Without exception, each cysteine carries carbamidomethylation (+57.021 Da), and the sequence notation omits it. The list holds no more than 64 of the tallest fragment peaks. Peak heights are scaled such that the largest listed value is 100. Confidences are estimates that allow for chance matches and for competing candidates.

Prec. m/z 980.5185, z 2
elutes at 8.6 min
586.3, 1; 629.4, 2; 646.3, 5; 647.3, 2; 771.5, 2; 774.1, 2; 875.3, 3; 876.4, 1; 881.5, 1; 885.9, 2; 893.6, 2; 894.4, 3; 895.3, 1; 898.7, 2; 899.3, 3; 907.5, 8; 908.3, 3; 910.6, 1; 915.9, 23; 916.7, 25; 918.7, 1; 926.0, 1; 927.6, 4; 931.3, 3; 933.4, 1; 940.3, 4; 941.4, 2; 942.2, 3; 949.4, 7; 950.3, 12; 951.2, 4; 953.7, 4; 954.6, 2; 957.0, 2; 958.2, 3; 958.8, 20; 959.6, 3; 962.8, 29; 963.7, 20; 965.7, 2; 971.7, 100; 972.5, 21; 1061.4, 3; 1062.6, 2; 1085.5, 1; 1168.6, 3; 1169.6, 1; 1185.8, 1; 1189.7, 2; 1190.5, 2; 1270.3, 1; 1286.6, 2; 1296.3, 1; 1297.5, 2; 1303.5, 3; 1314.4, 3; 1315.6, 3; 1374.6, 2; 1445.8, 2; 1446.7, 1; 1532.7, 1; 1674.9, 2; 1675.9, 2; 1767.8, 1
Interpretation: ERAASAANKSVTQPTATTR [confident]
PTMs: none | Backbone bonds with an ion: 7 of 18 | Source protein: Lipoprotein (lp_1812, F9UPF5) | Taxon: Lactiplantibacillus plantarum | Order taken from the database: R2-S5, S10-V11, T12-Q13, P14-R19
Peak identities:
* 646.3 = y6
* 647.3 = y6 iso1
* 875.3 = y8
* 876.4 = y8 iso1
* 899.3 = b9
* 915.9 = y18++
* 971.7 = precursor-H2O++
* 1061.4 = y10
* 1062.6 = y10 iso1
* 1168.6 = b12-H2O
* 1169.6 = b12-H2O iso1
* 1189.7 = y11
* 1190.5 = y11 iso1
* 1303.5 = y12
* 1314.4 = b13
* 1315.6 = b13 iso1
* 1445.8 = y14
* 1446.7 = y14 iso1

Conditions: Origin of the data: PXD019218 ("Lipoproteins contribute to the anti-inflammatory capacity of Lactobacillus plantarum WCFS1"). Sampled organism(s): Lactiplantibacillus plantarum WCFS1. Experimental condition: strain: WCFS1; material: culture supernatant proteins; medium: chemically defined medium; extract: TCA precipitation, SDS-PAGE gel slices; genotype: lgt deletion mutant; fraction: gel slice 5. Cleaved with trypsin. Acquired on LTQ Orbitrap with CID. Expect fragment mass errors of up to 0.5 m/z.